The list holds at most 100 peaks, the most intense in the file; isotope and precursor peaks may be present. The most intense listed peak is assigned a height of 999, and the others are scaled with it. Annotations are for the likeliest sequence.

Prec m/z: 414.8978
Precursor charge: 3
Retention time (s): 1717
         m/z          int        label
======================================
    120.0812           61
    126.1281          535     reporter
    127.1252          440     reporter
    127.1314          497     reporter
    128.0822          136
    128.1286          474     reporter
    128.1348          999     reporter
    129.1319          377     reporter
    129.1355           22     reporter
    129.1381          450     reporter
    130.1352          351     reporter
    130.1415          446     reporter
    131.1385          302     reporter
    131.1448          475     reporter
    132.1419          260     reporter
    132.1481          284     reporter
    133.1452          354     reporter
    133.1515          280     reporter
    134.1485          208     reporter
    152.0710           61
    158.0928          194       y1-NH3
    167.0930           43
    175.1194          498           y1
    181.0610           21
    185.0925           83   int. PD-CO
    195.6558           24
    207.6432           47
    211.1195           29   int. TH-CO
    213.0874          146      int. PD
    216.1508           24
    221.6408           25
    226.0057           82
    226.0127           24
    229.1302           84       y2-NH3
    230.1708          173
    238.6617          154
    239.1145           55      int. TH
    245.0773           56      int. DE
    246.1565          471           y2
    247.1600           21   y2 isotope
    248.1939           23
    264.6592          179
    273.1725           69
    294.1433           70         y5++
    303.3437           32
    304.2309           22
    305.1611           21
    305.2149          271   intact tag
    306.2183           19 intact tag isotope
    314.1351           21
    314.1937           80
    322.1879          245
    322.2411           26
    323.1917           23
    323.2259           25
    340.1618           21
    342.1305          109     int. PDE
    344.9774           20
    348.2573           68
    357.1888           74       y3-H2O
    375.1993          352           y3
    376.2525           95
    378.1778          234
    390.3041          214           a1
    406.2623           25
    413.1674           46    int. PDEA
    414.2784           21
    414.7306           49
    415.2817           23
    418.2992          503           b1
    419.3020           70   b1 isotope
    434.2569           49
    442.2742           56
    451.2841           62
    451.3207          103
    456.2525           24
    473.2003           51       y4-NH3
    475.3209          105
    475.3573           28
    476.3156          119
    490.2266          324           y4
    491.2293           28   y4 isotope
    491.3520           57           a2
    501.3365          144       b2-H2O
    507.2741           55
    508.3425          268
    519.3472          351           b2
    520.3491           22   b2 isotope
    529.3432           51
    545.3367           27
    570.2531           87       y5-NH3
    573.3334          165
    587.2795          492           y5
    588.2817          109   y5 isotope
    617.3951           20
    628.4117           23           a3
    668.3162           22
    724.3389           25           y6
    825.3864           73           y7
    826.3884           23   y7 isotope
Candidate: (tmtpro)-ITHPDEAR
Probability: 99%
Not ruled out: none
Molecular formula: C47[13C]7H88N14[15N]2O17; Theoretical neutral mass: 1241.6689 Da; Error: +2.2 ppm; Matched intensity: 78%; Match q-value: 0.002; From protein: FIG4 phosphoinositide 5-phosphatase (Fig4, A6KTC8); Protein's organism: Rattus norvegicus; Measured neutral mass: 1241.672 Da; Residues whose order the peaks leave open: none

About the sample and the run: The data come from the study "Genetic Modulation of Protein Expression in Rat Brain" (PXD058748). Biological source: Rattus norvegicus. Sample conditions: material: whole brain. For digestion, trypsin was used. Mass spectrometer Orbitrap Fusion, fragmentation HCD.